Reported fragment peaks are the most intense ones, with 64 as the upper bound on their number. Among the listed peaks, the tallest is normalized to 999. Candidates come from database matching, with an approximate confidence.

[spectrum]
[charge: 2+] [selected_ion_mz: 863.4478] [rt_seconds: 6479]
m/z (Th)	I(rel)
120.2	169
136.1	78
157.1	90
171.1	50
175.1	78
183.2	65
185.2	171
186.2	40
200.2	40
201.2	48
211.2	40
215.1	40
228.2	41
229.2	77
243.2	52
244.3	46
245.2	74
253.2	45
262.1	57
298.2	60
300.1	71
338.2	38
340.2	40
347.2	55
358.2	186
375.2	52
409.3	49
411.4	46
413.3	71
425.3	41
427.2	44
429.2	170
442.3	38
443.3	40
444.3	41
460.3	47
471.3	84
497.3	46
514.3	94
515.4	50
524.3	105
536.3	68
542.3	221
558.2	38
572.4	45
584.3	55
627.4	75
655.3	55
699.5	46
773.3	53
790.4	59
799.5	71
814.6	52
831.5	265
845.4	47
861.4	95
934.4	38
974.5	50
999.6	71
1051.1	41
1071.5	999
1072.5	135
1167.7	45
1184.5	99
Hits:
1. LALDELPLAW[Dioxidation]FYSR 60%
2. LALDELPIAW[Dioxidation]FYSR 30%
Leucine and isoleucine cannot be told apart here.
Ions assigned under the best match: 1071.5 [y8], 542.3 [b5], 185.2 [b2], 120.2 [immonium F], 1072.5 [y8 iso1], 524.3 [b5-H2O], 1184.5 [y9], 861.4 [y6], 514.3 [a5], 157.1 [a2 or y1-H2O], 136.1 [immonium Y], 175.1 [y1], 627.4 [a6], 245.2 [y2-NH3], 413.3 [b4], 536.3 [y8++], 298.2 [b3], 790.4 [y5], 262.1 [y2], 655.3 [b6], 773.3 [y5-NH3], 974.5 [y7], 572.4 [y4], 425.3 [y3]

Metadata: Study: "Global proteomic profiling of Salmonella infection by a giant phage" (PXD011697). Source organism: Salmonella phage SPN3US. The sample: material: cells; medium: M9CA medium with glucose. Proteolysis was carried out with trypsin. The peptides were measured on Orbitrap Fusion Lumos. Low-resolution MS/MS; allow 0.5 m/z on fragment masses.